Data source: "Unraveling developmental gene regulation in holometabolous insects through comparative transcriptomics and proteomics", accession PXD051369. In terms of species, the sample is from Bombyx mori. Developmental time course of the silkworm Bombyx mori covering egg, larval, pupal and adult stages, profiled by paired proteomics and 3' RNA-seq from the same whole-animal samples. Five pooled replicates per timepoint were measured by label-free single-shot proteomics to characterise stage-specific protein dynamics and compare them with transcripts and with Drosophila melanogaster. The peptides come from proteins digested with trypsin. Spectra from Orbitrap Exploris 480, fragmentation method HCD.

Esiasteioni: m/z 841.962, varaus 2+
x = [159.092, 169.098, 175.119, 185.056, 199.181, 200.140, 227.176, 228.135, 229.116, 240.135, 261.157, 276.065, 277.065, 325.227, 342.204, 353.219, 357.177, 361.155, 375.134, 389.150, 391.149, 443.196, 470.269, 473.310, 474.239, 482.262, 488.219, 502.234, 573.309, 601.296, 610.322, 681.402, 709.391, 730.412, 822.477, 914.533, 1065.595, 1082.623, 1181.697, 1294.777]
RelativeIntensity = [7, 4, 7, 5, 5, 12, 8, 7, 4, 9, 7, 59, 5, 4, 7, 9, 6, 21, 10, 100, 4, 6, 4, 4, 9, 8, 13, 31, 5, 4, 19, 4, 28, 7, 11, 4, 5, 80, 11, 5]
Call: C(+57.02)DILVPAAIEQVINK
Confidence in the match: 99%
Mods: carbamidomethylation on C1 | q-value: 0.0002 | Species: Bombyx mori | Precursor neutral mass: 1681.909 Da | Residues whose order the peaks leave open: C1-D2, P6-A7, A8-I9, E10-Q11, V12-I13, N14-K15
Ion assignments:
169.098,int(PA)
199.181,int(IL-CO)
200.140,int(QV-CO)
227.176,int(IL)
228.135,int(QV)
240.135,int(PAA)
261.157,y2
276.065,b2
342.204,int(DIL)
353.219,int(PAAI)
357.177,int(EQV)
361.155,a3
389.150,b3
473.310,y4
474.239,a4
482.262,int(PAAIE)
502.234,b4
610.322,int(PAAIEQ)
730.412,y6
914.533,y8
1065.595,y10-NH3
1082.623,y10
1181.697,y11
1294.777,y12